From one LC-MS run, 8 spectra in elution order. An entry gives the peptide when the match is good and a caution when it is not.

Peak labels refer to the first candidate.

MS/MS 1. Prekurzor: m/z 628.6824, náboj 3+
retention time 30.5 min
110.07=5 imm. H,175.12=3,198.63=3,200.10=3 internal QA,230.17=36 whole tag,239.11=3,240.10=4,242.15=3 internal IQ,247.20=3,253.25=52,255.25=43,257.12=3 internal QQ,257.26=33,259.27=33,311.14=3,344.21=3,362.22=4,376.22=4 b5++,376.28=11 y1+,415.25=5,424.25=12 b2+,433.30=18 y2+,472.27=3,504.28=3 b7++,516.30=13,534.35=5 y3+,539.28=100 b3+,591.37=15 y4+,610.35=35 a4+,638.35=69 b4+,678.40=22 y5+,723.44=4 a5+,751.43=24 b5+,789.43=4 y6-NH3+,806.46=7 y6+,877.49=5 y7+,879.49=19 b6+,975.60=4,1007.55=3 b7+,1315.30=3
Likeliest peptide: (tmt)-GHDVIQQAQSGTGK(tmt)
How sure: secure
Cleavages seen: 12 of 13

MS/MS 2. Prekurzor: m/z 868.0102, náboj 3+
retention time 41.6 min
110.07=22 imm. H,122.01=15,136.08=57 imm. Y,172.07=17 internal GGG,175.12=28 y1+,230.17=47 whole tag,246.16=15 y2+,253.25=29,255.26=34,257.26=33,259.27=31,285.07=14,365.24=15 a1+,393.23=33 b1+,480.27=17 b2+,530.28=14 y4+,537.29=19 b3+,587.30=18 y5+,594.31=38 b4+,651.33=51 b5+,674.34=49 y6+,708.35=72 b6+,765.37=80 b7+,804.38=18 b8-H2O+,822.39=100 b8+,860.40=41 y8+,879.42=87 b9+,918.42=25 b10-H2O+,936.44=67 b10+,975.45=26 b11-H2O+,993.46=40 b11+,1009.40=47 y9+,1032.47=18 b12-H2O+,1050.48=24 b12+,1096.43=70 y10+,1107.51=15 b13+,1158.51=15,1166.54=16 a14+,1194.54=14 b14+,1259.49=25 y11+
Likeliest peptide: [+229.1629]-YSGGGGGGGGGGGSC[+45.9877]YSC[+45.9877]GESGHFAR
How sure: probable

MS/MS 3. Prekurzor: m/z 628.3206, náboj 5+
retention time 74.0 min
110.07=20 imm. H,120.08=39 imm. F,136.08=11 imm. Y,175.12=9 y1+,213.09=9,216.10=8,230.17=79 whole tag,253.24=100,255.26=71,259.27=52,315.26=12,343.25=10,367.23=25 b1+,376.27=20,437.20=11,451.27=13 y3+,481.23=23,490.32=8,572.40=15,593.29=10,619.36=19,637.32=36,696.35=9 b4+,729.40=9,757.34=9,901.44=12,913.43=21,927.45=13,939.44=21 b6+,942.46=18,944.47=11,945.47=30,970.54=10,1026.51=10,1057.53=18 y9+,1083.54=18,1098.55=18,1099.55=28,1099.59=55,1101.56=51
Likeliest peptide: (tmt)-HVDDNELGLFAIFDGHAGHTVPDYLR
How sure: uncertain

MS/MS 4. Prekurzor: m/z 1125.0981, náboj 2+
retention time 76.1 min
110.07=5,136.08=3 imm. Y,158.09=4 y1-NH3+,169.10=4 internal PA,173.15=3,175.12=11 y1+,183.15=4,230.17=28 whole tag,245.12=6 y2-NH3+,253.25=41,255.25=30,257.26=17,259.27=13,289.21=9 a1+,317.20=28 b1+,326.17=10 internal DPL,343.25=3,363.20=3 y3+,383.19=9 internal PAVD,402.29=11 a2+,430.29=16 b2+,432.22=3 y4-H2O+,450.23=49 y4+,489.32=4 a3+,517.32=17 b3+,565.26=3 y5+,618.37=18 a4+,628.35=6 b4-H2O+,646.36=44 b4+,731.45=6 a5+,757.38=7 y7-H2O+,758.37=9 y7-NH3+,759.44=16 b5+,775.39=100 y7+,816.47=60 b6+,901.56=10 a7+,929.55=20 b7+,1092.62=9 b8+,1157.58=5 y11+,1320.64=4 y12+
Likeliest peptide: (tmt)-SISELGIYPAVDPLDSTSR
How sure: secure
Cleavages seen: 13 of 18

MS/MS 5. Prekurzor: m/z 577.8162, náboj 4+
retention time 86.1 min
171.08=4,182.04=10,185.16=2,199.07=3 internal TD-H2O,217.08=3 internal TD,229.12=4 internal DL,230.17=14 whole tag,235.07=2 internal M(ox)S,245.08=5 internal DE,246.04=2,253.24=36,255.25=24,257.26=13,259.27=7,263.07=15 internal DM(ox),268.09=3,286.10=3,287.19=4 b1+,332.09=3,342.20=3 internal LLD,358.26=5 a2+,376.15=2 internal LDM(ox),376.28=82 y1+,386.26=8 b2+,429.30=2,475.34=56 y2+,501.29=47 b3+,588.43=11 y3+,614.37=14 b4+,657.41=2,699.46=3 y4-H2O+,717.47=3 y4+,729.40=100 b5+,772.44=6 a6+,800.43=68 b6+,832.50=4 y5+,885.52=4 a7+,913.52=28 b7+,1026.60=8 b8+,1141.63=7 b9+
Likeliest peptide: (tmt)-GVDLDALLDM(ox)STDELVK(tmt)
How sure: secure
Cleavages seen: 14 of 16

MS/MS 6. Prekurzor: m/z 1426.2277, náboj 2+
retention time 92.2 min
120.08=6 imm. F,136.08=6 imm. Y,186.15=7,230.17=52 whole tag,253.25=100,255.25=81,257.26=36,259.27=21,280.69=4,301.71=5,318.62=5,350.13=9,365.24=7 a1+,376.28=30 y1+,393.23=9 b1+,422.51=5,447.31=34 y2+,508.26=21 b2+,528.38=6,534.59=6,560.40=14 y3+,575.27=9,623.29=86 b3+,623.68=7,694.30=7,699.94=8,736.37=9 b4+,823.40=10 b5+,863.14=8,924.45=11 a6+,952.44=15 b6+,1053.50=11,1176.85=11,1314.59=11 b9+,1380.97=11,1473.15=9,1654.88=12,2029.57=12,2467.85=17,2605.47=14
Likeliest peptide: (tmt)-YDDLSEQSFYMVGGIEEVIAK(tmt)
How sure: secure
Cleavages seen: 10 of 20

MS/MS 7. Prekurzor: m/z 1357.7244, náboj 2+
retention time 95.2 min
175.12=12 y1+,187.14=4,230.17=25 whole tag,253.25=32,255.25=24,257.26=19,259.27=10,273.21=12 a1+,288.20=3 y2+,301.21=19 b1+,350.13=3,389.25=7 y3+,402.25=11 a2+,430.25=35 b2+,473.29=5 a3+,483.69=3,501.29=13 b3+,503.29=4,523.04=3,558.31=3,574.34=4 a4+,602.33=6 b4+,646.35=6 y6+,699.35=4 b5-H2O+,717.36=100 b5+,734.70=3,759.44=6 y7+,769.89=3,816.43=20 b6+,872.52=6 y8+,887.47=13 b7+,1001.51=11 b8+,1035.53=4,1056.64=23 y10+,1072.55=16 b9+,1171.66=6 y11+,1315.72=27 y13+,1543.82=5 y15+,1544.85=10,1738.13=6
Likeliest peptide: (tmt)-AEATDVANAVLDGSDAILLGAETLR
How sure: secure
Cleavages seen: 19 of 24

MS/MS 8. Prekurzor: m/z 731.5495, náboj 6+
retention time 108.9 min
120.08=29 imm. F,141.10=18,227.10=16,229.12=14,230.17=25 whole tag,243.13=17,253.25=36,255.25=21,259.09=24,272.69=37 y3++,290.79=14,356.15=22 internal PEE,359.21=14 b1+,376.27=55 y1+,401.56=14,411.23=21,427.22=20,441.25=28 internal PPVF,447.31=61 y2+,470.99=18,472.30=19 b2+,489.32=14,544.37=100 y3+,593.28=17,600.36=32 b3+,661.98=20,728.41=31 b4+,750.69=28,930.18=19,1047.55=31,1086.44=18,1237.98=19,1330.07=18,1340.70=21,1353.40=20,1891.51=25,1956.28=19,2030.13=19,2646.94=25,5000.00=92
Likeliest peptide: (tmt)-EIQQFGNPPVFPEEVVEELESVAIVESVGDESGAPAK(tmt)
How sure: uncertain

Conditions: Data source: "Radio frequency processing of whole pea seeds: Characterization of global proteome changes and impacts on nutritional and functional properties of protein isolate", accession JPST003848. Biological source: Lathyrus oleraceus subsp. oleraceus. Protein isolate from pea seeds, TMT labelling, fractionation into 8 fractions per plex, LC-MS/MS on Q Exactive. Experimental condition: material: seed protein isolate. Protein cleavage by trypsin. Tandem mass spectra were obtained on Q Exactive.